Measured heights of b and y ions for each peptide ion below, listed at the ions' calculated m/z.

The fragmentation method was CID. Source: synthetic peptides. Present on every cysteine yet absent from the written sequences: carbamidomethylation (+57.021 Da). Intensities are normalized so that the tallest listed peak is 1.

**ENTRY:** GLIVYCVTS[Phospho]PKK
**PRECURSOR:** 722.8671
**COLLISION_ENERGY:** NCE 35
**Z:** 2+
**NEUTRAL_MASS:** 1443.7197
ProductMz  norm. int.  assignment
275.208  0.02  y2
284.197  0.48  b3
370.191  0.02  y6^2
372.261  0.16  y3
383.265  0.21  b4
450.206  0.07  y7^2
531.738  0.06  y8^2
539.259  0.34  y4
546.329  0.10  b5
581.272  0.98  y9^2
637.814  0.40  y10^2
640.307  0.18  y5
649.814  0.06  b11^2
694.356  0.30  y11^2
706.359  0.48  b6
739.375  0.06  y6
805.428  0.18  b7
899.406  0.59  y7
906.475  0.22  b8
1062.469  0.77  y8
1073.474  0.03  b9
1161.537  1.00  y9
1170.526  0.06  b10
1274.621  0.02  y10
1298.621  0.07  b11

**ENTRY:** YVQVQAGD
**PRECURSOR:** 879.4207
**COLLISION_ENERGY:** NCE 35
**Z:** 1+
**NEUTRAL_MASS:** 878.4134
ProductMz  norm. int.  assignment
390.162  0.11  y4
391.198  0.24  b3
489.230  0.14  y5
490.266  0.18  b4
617.289  0.17  y6
618.325  0.43  b5
689.362  1.00  b6
746.383  0.33  b7

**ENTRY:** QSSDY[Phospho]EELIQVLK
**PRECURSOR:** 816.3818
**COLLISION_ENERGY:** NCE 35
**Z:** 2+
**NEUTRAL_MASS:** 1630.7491
ProductMz  norm. int.  assignment
260.197  0.13  y2
303.130  0.02  b3
357.250  0.03  y6^2
359.265  0.18  y3
418.157  0.12  b4
421.771  0.02  y7^2
486.292  0.04  y8^2
487.324  1.00  y4
600.408  0.61  y5
607.807  0.08  y9^2
661.187  0.04  b5
665.321  0.13  y10^2
708.837  0.28  y11^2
713.492  0.39  y6
752.353  0.27  y12^2
842.535  0.23  y7
919.272  0.03  b7
971.577  0.31  y8
1032.356  0.10  b8
1145.440  0.12  b9
1214.607  0.24  y9
1273.498  0.04  b10
1329.634  0.08  y10
1372.567  0.05  b11
1416.666  0.13  y11
1485.651  0.08  b12
1503.698  0.01  y12

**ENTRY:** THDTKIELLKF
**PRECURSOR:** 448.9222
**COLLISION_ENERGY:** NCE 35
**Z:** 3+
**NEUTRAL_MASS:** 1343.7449
ProductMz  norm. int.  assignment
166.086  0.39  y1
204.136  0.02  y3^2
239.114  0.40  b2
260.678  0.01  y4^2
292.145  0.05  b5^2
294.181  0.29  y2
325.200  0.02  y5^2
348.687  0.15  b6^2
354.141  0.45  b3
381.742  0.17  y6^2
407.265  0.12  y3
413.209  0.13  b7^2
455.188  0.06  b4
469.751  0.08  b8^2
496.313  0.53  y8^2
520.349  0.24  y4
526.293  0.17  b9^2
553.826  0.65  y9^2
583.283  0.20  b5
590.340  1.00  b10^2
622.356  0.08  y10^2
649.392  0.25  y5
696.367  0.04  b6
762.476  0.12  y6
825.410  0.03  b7
938.494  0.03  b8
1051.578  0.11  b9

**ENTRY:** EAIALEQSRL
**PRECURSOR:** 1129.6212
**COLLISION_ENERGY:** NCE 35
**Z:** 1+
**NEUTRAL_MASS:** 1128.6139
ProductMz  norm. int.  assignment
375.235  0.04  y3
385.208  0.08  b4
498.292  0.04  b5
503.294  0.45  y4
627.335  0.08  b6
632.336  0.08  y5
745.420  0.08  y6
755.393  0.05  b7
816.457  0.17  y7
842.425  0.04  b8
929.541  0.11  y8
998.527  1.00  b9
1000.579  0.99  y9

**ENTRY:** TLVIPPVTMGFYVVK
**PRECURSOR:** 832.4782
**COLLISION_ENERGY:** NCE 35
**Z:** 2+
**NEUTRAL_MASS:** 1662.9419
ProductMz  norm. int.  assignment
314.207  0.14  b3
427.292  0.14  b4
524.344  0.01  b5
619.336  0.72  y11^2
621.397  0.02  b6
655.381  0.02  y5
675.878  0.10  y12^2
712.403  0.01  y6
720.465  0.02  b7
725.412  0.03  y13^2
944.491  0.02  y8
1009.575  0.03  b10
1140.612  0.04  y10
1156.643  0.04  b11
1237.665  1.00  y11
1319.707  0.02  b12
1350.749  0.05  y12
1449.817  0.06  y13
1517.844  0.02  b14